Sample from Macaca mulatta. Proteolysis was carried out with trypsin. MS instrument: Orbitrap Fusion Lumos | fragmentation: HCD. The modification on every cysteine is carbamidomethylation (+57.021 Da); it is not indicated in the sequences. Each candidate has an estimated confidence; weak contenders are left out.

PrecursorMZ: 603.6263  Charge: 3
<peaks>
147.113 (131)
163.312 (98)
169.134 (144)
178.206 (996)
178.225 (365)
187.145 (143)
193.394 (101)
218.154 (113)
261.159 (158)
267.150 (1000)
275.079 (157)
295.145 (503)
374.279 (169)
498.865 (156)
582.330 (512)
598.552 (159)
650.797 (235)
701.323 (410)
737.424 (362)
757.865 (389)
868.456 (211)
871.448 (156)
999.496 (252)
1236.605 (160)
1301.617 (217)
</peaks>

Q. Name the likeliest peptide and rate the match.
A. FFLTN(+0.98)GEMMTFDKVK
Confidence: good
Could also be: -

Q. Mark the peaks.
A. 147.113 y1+ | 261.159 int(FL) | 267.150 a2+ | 295.145 b2+ | 374.279 y3+ | 650.797 y11++ | 701.323 y12++ | 737.424 y6+ | 757.865 y13++ | 868.456 y7+ | 999.496 y8+